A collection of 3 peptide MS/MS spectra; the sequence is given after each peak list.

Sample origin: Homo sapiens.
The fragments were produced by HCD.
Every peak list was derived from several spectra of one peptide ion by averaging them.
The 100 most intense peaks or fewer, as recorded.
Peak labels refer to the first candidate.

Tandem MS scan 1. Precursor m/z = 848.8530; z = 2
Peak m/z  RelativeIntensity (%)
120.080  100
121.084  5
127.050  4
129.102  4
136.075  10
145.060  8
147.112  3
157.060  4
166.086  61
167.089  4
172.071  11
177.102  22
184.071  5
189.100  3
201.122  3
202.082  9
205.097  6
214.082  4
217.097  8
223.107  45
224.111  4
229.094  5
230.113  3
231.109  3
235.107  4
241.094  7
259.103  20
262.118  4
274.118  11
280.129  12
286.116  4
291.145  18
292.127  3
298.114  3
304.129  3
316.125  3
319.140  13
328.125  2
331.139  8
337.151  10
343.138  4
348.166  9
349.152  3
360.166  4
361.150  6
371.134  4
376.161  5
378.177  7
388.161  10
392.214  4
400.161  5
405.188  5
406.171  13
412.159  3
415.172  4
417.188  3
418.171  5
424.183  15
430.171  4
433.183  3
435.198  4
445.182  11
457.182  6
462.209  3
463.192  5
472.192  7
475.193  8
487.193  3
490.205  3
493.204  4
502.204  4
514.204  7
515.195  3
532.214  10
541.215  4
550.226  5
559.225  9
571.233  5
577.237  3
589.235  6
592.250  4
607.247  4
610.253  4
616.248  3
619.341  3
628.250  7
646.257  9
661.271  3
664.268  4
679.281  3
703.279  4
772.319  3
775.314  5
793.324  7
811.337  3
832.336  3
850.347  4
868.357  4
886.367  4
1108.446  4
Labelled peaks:
166.09	y1
223.11	y2
280.13	y3
337.15	y4
424.18	y5
772.32	y9
886.37	y11
172.07	b3
319.14	b4
376.16	b5
433.18	b6
490.21	b7
577.24	b8
664.27	b9
811.34	b10
868.36	b11
205.10	y2-H2O
262.12	y3-H2O
406.17	y5-H2O
415.17	b6-H2O
472.19	b7-H2O
559.23	b8-H2O
646.26	b9-H2O
793.32	b10-H2O
1108.45	b15-H2O
291.15	a4
348.17	a5
405.19	a6
462.21	a7
127.05	internal-GS-H2O
145.06	internal-GS
184.07	internal-GGS-H2O
202.08	internal-GGS
217.10	internal-SF-H2O
235.11	internal-SF
259.10	internal-GGGS
274.12	internal-SFG-H2O
292.13	internal-SFG
349.15	internal-SFGG
120.08	F immonium
121.08	F immonium iso1
167.09	y1 iso1
224.11	y2 iso1
Best match: GGGFGGGSSFGGGSGFSGGGF (confidence 0.99)

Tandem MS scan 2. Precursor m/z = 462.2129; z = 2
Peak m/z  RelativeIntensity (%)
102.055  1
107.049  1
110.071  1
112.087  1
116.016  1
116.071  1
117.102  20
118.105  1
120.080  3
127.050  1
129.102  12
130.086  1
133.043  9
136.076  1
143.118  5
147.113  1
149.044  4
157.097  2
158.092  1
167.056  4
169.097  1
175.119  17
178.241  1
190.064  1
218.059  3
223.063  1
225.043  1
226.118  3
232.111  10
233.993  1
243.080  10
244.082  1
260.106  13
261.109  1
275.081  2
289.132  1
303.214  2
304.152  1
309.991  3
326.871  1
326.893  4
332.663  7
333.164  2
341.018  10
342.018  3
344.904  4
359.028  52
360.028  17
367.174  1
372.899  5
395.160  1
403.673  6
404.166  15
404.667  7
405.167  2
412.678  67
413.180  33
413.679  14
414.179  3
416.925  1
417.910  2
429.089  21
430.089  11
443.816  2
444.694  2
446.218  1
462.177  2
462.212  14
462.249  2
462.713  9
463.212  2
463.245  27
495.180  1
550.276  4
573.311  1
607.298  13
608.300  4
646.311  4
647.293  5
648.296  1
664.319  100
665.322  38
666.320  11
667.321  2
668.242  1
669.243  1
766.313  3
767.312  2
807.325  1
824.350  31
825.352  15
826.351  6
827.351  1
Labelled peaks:
175.12	y1
303.21	y2
550.28	y4
607.30	y5
304.15	y5 2+
664.32	y6
332.66	y6 2+
824.35	y7
412.68	y7 2+
260.11	b2
158.09	y1-NH3
446.22	y3-NH3
646.31	y6-H2O
647.29	y6-NH3
807.33	y7-NH3
403.67	y7-H2O 2+
404.17	y7-NH3 2+
232.11	a2
289.13	a3
462.21	parent 2+
190.06	internal-C(+57.02)G-CO
218.06	internal-C(+57.02)G
275.08	internal-C(+57.02)GG
112.09	R-NH3 immonium
133.04	C(cam) immonium
261.11	b2 iso1
333.16	y6 2+ iso1
404.67	y7-NH3 2+ iso1
405.17	y7-NH3 2+ iso2
413.18	y7 2+ iso1
413.68	y7 2+ iso2
414.18	y7 2+ iso3
462.71	parent 2+ iso1
463.21	parent 2+ iso2
608.30	y5 iso1
648.30	y6-NH3 iso1
665.32	y6 iso1
666.32	y6 iso2
667.32	y6 iso3
825.35	y7 iso1
826.35	y7 iso2
827.35	y7 iso3
Best match: VC(+57.02)GGSC(+57.02)KR (confidence 0.99)

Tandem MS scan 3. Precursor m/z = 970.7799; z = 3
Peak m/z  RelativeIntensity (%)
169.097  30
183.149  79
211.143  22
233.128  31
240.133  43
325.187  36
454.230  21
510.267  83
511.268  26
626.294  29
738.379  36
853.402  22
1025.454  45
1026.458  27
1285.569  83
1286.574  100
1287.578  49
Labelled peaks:
510.27	y4
738.38	y6
853.40	y7
1025.45	y9
1285.57	y11
169.10	b2
240.13	b3
626.29	b6
183.15	internal-IP-CO
211.14	internal-IP
325.19	internal-PIN
454.23	internal-PINE
511.27	y4 iso1
1026.46	y9 iso1
1286.57	y11 iso1
1287.58	y11 iso2
Best match: PAAWEAAQSM(+15.99)IPINEPYGDDLDATYR (confidence 0.90)